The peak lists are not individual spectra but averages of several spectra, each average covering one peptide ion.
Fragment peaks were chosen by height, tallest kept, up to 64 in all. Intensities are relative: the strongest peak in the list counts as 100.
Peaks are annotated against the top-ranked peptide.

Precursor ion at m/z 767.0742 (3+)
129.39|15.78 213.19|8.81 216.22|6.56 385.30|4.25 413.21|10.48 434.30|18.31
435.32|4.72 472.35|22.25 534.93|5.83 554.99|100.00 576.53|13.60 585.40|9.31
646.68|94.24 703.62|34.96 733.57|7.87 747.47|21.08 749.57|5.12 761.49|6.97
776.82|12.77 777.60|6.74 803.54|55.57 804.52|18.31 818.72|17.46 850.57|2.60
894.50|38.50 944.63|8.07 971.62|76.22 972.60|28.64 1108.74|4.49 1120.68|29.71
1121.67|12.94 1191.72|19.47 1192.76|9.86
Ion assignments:
  434.30 y(4)
  747.47 y(7) +TPD
  894.50 y(8) +F
  1120.68 y(10) +LL
  1191.72 y(11) +A
  472.35 b(4)
  585.40 b(5) +L
  803.54 b(7) +FA
  971.62 b(9) +PA
  1108.74 b(10) +H
  554.99 b(10) 2+
  703.62 b(13) 2+ +ALL
  776.82 b(14) 2+ +F
  818.72 b(15)-H2O 2+
  646.68 b(18) 3+ or b(12) 2+
  761.49 p-H2O 3+
  435.32 y(4) isotope
  804.52 b(7) isotope
  972.60 b(9) isotope
  1121.67 y(10) isotope
  1192.76 y(11) isotope
Likeliest peptide: RSLDLFAPAHALLFTPDAESK, 0.99
Chemical formula: C105H163N27O31
Cleavages seen: 9 of 20
Order taken from the database: R1-D4, F6-A7, P8-A9, T15-D17, A18-K21

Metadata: The sample comes from Zea mays. These are HCD spectra. Low-resolution MS/MS; allow 0.5 m/z on fragment masses.